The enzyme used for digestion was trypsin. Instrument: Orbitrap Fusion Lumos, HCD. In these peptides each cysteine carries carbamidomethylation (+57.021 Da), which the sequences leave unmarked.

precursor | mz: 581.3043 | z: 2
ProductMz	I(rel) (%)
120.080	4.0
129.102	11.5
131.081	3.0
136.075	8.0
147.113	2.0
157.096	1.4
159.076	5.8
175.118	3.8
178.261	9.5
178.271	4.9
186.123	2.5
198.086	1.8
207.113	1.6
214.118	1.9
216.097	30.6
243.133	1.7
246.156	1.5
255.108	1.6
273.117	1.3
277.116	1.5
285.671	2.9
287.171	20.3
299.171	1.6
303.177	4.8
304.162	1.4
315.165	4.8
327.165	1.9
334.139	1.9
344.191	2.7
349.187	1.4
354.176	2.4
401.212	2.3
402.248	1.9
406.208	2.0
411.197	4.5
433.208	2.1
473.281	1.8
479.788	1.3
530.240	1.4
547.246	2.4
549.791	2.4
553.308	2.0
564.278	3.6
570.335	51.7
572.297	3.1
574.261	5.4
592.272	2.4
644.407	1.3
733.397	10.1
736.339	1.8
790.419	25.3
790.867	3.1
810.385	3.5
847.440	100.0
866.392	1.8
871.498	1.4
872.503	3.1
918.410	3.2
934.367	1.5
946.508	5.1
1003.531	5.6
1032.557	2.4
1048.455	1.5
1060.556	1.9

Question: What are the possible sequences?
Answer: TGGVGGYPAVGAR
Confidence in the match: 99%
Competing matches: none

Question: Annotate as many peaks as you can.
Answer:
m/z 129.102: internal GV-CO
m/z 131.081: a2
m/z 136.075: Imm-Y
m/z 157.096: internal GV
m/z 159.076: b2
m/z 175.118: y1
m/z 198.086: b3-H2O
m/z 214.118: internal GGV
m/z 216.097: b3
m/z 246.156: y2
m/z 285.671: y6++
m/z 287.171: a4
m/z 299.171: internal AVGA
m/z 303.177: y3
m/z 315.165: b4
m/z 354.176: b5-H2O
m/z 402.248: y4
m/z 411.197: b6-H2O
m/z 473.281: y5
m/z 553.308: y6-NH3
m/z 564.278: a7
m/z 570.335: y6
m/z 572.297: precursor-H2O++
m/z 574.261: b7-H2O
m/z 592.272: b7
m/z 733.397: y7
m/z 790.419: y8
m/z 847.440: y9
m/z 946.508: y10
m/z 1003.531: y11
m/z 1060.556: y12

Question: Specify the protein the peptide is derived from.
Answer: Rabphilin-3A (RPH3A, A0A096MUB6, Papio anubis), residues 333 to 345.

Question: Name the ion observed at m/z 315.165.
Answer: The ion observed at m/z 315.165 is b4. It represents the first 4 residues (TGGV), charge 1+.